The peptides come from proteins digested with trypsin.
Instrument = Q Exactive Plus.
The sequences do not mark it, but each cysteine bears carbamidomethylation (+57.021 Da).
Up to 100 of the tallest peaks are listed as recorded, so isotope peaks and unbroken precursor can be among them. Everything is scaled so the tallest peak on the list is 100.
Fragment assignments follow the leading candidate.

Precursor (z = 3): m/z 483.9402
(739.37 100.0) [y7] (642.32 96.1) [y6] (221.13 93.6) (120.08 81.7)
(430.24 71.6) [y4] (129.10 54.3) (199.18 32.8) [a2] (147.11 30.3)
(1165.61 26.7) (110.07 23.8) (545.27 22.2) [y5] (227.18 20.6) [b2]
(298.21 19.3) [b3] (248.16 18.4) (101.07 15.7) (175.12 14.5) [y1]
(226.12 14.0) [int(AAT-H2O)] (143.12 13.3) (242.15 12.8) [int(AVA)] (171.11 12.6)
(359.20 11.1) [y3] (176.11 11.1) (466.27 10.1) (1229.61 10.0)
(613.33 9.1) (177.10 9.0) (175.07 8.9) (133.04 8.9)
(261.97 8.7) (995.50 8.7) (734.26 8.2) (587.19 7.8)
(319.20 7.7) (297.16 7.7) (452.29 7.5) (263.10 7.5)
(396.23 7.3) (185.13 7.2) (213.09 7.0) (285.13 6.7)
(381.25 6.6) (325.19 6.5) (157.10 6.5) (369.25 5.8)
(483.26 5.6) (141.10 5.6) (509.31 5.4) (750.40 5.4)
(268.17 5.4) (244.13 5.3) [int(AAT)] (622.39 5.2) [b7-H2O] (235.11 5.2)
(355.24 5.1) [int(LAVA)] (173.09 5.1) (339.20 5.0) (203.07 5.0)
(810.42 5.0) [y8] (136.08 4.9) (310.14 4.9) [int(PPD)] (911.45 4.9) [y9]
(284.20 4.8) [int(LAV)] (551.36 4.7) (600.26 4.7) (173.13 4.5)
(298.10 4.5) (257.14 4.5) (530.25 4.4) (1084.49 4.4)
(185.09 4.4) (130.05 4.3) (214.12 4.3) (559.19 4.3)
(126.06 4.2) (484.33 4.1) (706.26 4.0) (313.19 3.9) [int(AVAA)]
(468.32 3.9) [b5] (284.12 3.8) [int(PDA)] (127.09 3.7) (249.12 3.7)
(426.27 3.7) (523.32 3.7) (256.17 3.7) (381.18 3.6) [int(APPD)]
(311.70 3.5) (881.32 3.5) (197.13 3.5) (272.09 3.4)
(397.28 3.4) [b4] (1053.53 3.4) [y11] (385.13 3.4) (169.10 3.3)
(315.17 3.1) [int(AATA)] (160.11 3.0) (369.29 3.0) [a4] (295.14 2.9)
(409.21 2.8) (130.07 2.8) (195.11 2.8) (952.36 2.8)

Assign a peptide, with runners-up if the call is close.
LLAVAATAPPDAPSR
Confidence: 99%
Probably mixed in: TFDSSCHFFATK (3+), giving y1 147.11 | y2 248.16 | b2 249.12 | y3 319.20 | y4 466.27 | y5 613.33 | y6 750.40 | y9 1084.49